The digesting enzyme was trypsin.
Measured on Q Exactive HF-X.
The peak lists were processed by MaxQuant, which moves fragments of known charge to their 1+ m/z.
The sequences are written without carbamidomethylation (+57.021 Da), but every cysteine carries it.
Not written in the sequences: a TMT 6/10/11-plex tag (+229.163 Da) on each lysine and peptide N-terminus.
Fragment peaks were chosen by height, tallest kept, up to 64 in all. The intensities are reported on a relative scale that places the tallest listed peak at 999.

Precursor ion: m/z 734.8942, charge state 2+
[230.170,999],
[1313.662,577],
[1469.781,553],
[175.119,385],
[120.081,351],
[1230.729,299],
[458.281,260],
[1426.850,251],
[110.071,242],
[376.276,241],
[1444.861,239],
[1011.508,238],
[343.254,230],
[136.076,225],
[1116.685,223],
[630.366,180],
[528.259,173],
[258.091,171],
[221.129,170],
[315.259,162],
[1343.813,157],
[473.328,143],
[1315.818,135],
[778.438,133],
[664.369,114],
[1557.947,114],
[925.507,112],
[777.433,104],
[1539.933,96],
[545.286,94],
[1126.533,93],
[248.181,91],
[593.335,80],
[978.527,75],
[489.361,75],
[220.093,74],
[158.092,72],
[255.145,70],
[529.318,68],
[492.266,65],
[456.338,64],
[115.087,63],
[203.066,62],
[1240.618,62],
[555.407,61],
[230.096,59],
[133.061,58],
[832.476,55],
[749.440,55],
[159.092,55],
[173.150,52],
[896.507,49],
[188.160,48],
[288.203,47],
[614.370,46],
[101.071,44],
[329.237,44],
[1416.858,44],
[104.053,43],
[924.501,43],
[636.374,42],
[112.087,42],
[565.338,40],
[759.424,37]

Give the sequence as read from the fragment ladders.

The precursor sits at m/z 734.8942 with charge 2+, so the neutral mass is 1467.774 Da.

y series, read from the C-terminus, beginning at water plus a proton (19.018):
y1 175.119: +156.101 = R
y2 288.203: +113.084 = L/I
y4 545.286: +257.083 = a gap consistent with C(+57.02) + P, or E + Q
y? 1011.508: +466.222 = a gap of unknown composition
y? 1126.533: +115.025 = D
The whole peptide (MH+) lies 342.25 above the last y ion, matching L/I with the terminal +229.16

b series, read from the N-terminus, starting from a proton (1.007):
b1 343.254: +342.247 = L/I with the terminal +229.16
b2 458.281: +115.027 = D
b3 529.318: +71.037 = A
b4 630.366: +101.048 = T
b5 777.433: +147.067 = F
b6 924.501: +147.068 = F

What the steps support is LDATFF{257.083}LR; they leave the rest open. Read L as L or I.

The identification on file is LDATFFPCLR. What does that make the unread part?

257.083 Da is PC(cam), whose residues add up to 257.083.
Total: 1467.775 Da calculated, 1467.774 Da from the precursor.

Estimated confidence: 99%
Peak annotations:
y1: 175.119
y2: 288.203
y4: 545.286
y8: 1011.508
y9: 1126.533
b1: 343.254
b2: 458.281
b3: 529.318
b4: 630.366
b5: 777.433
b6: 924.501
y1-NH3: 158.092
y4-NH3: 528.259
b5-H2O: 759.424
a1: 315.259
a5: 749.440
a6: 896.507
R-NH3 immonium: 112.087
F immonium: 120.081
cleaved tag: 230.170